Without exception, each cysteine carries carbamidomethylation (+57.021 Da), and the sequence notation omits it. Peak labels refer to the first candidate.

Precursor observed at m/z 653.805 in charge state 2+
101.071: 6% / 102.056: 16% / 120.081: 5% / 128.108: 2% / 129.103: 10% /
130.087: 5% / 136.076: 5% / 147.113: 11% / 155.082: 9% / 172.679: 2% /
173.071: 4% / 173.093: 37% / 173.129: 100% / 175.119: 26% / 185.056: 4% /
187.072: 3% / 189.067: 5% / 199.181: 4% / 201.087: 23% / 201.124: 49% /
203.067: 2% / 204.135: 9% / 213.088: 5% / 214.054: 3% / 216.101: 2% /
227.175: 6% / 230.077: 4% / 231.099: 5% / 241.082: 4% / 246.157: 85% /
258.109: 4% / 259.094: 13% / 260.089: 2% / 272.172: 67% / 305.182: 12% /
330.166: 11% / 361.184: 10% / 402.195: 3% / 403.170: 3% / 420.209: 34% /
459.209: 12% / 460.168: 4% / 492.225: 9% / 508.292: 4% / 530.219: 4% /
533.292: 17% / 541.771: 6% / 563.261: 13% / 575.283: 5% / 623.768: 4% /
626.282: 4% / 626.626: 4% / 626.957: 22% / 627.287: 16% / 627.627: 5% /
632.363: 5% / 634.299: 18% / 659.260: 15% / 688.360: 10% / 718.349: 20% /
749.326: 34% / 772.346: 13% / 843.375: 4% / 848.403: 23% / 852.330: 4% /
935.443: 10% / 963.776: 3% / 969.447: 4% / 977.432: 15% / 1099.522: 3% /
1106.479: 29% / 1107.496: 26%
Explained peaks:
| m/z | ion |
|---|---|
| 175.12 | y1 |
| 246.16 | y2 |
| 361.18 | y3 |
| 492.23 | y4 |
| 563.26 | y5 |
| 634.30 | y6 |
| 749.33 | y7 |
| 977.43 | y9 |
| 1106.48 | y10 |
| 201.12 | b2 |
| 330.17 | b3 |
| 459.21 | b4 |
| 173.13 | a2 |
| 187.07 | internal DA |
| 231.10 | internal EE-CO |
| 241.08 | internal EE-H2O |
| 258.11 | internal DAA |
| 259.09 | internal EE |
| 102.06 | imm(E) |
Peptide call: TVEEVDAAMN[+0.9840]AR - almost certain, 99%
Mods: deamidation on N10
Chemical formula: C52H87N15O22S
Observed mass: 1305.595 Da
Stretches of unproven order: T1-V2

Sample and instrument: organism=Homo sapiens. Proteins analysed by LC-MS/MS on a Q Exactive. Sample conditions: method: Q Exactive, LC-MS/MS. Ions fragmented via HCD.